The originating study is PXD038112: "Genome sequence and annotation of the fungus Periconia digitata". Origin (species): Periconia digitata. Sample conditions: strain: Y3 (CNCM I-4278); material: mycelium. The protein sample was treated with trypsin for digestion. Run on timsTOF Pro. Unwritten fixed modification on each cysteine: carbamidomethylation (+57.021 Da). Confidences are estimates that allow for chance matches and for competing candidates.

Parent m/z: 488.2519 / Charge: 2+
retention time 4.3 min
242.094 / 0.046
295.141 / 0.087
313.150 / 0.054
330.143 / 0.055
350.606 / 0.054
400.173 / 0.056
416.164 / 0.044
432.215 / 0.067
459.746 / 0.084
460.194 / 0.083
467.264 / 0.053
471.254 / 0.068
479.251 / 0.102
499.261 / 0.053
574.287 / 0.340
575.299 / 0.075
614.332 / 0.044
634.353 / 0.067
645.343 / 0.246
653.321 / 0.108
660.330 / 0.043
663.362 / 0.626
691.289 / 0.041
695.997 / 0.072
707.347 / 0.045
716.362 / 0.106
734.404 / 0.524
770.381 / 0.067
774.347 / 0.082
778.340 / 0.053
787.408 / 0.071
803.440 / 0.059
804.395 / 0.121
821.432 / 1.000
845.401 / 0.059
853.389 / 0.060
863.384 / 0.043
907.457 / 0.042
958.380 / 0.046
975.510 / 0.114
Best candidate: GPSASVATGTK (near certain)
Precursor error: -14.4 ppm
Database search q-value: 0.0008
Protein match: 2-oxoglutarate dehydrogenase, mitochondrial (PDIGIT_LOCUS3698, A0A9W4U744)
Protein positions: 1018-1028
Protein's organism: Periconia digitata
Order taken from the database: S5-K11
Peak identities: y7 = 663.362 | y8 = 734.404 | y9 = 821.432 | y10^2 = 459.746 | b4 = 313.150 | y9-NH3 = 804.395 | b4-H2O = 295.141 | b8-H2O = 653.321 | precursor-H2O^2 = 479.251 | precursor = 975.510